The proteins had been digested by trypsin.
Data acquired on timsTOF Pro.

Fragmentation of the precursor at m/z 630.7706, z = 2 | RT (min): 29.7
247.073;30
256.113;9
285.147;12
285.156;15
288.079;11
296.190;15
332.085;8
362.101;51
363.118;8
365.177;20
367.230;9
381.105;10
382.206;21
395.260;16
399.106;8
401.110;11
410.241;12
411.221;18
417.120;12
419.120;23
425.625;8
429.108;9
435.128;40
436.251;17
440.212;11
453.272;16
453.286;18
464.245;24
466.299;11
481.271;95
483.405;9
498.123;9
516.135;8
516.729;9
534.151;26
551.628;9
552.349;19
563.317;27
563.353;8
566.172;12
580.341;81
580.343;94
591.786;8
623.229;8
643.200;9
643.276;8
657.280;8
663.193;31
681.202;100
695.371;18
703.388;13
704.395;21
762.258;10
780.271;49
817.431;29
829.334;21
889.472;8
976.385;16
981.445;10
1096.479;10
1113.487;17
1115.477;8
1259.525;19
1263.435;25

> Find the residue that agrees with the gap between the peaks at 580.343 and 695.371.
The distance between the peaks is 115.028, which fits the residue mass of aspartate (D), 115.027.

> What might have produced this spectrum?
{"VANPVVDMDGDE": "99%"}

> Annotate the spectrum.
247.07 int DM, 285.16 b3, 288.08 int DGD, 362.10 int DMD, 365.18 b4-NH3, 382.21 b4, 411.22 int PVVD, 417.12 y4-H2O, 419.12 int DMDG, 435.13 y4, 464.25 b5-NH3, 481.27 b5, 552.35 a6, 563.32 b6-NH3, 566.17 y5, 580.34 b6, 663.19 y6-H2O, 681.20 y6, 695.37 b7, 762.26 y7-H2O, 780.27 y7, 976.39 y9, 981.45 b10-NH3, 1096.48 b11-NH3, 1113.49 b11

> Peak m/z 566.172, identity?
The signal at m/z 566.172 corresponds to y5, namely the last 5 residues (MDGDE), charge 1+.